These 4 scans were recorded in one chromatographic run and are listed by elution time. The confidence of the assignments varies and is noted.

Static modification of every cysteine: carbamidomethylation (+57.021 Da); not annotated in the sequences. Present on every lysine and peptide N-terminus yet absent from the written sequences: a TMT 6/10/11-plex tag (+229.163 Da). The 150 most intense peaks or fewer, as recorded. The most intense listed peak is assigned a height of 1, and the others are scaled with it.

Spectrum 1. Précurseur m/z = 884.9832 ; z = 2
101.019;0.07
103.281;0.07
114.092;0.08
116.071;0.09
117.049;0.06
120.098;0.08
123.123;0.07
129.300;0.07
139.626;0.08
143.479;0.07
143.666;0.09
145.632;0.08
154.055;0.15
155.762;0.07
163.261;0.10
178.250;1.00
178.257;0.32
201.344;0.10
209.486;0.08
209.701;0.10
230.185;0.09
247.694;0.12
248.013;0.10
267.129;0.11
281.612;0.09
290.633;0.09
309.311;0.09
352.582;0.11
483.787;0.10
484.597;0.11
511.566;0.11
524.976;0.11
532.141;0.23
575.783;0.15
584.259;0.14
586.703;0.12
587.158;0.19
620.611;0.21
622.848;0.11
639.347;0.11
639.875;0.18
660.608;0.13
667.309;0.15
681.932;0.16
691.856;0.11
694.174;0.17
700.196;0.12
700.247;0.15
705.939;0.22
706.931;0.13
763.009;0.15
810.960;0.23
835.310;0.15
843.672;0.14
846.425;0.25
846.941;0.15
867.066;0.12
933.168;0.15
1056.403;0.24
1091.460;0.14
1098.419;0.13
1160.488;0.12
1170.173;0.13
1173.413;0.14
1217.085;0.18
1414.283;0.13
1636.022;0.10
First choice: no confident match

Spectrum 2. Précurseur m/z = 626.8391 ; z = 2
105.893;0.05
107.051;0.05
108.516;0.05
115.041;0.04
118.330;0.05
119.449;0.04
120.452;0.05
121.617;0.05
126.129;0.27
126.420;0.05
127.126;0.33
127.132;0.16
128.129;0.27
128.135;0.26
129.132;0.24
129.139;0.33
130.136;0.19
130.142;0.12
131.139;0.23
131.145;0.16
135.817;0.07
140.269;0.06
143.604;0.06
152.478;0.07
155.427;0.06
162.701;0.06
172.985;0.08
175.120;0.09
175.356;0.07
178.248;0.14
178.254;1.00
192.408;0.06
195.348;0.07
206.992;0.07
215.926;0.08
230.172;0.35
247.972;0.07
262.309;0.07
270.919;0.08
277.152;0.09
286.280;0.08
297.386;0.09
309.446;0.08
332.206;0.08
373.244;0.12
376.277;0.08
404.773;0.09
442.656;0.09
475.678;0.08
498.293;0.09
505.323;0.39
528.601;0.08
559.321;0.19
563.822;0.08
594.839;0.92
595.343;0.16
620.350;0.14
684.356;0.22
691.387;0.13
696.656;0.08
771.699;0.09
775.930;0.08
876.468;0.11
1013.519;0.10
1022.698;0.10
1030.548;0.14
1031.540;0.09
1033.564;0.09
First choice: none found

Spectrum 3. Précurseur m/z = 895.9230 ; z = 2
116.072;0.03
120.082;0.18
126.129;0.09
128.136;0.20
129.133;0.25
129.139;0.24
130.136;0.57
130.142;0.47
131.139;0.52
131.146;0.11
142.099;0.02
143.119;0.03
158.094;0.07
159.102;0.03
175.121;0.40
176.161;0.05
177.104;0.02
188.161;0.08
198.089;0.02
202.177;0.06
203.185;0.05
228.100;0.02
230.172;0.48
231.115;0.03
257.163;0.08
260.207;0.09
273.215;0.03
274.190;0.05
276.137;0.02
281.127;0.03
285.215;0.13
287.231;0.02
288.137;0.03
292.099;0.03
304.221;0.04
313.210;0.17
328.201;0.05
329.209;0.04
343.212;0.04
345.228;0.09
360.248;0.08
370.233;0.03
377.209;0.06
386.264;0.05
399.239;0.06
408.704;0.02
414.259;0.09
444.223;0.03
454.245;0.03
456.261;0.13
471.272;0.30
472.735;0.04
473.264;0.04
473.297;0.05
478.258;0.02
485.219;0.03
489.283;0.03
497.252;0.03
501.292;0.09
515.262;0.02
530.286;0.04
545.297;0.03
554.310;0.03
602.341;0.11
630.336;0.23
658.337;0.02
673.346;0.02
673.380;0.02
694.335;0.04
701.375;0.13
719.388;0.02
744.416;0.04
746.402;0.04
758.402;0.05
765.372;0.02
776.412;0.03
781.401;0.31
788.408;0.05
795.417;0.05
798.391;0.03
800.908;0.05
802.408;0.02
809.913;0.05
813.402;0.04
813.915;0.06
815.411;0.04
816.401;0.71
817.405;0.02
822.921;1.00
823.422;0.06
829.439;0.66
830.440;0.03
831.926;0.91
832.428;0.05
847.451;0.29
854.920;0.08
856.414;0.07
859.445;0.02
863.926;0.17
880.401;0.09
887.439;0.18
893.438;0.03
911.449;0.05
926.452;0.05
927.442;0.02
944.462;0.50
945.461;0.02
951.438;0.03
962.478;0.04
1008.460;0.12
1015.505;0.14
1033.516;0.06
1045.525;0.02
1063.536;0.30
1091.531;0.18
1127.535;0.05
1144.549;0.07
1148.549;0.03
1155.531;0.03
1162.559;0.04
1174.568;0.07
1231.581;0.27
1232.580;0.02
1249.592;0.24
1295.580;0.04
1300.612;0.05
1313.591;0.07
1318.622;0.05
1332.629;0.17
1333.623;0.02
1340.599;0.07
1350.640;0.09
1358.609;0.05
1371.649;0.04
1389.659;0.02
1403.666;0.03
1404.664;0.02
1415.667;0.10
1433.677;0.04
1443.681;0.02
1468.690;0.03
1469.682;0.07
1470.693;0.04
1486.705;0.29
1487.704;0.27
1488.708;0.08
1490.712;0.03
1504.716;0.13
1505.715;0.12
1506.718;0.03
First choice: unknown

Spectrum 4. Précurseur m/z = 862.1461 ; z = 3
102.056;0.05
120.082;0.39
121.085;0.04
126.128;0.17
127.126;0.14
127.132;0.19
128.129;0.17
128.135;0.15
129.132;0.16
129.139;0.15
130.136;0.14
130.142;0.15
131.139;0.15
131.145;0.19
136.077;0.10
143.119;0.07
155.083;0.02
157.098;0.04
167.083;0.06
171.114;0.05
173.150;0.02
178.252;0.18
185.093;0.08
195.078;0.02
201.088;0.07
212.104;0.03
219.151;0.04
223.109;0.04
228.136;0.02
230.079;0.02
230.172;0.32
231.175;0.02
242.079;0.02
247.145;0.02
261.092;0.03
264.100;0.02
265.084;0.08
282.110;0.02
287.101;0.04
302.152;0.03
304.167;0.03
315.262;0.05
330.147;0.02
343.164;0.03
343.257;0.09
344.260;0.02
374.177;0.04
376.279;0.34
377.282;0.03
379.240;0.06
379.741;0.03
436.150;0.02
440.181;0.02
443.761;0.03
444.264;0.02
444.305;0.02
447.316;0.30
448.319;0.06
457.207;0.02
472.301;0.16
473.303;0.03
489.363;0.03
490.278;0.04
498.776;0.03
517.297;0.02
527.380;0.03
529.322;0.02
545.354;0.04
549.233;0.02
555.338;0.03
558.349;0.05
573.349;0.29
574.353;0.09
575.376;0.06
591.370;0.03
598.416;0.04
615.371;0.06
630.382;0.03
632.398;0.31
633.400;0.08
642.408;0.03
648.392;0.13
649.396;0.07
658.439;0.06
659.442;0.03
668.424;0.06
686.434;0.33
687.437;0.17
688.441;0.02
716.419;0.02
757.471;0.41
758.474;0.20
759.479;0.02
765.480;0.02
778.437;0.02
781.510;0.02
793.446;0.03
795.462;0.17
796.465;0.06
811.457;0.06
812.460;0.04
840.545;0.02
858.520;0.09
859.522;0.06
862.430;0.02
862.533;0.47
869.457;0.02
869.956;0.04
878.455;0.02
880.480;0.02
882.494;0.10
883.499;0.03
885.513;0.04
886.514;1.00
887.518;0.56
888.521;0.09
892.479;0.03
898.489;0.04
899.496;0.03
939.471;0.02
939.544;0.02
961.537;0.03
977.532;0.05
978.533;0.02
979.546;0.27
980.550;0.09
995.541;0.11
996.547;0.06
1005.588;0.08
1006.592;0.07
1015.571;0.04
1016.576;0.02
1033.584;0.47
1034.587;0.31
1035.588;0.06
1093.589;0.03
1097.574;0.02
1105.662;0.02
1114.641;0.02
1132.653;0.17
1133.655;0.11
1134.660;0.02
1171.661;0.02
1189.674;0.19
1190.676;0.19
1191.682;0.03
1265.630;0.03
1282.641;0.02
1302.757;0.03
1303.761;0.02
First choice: unassigned

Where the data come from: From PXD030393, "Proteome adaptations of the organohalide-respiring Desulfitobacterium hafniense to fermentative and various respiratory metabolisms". Organism: Desulfitobacterium hafniense DCB-2. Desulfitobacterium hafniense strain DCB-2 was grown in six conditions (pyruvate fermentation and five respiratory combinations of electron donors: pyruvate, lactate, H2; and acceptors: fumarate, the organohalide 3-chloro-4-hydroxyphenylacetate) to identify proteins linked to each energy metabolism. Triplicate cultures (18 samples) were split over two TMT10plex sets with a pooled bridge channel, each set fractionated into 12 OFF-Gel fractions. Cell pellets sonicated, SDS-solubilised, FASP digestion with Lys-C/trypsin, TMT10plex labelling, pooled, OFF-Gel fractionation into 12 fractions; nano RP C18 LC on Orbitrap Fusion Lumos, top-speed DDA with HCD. Sample conditions: strain: DCB-2; material: cells; extract: OFF-Gel peptide fraction; fraction: 01. Digested with trypsin. Peptides were fragmented with HCD and the spectra were recorded on Orbitrap Fusion Lumos.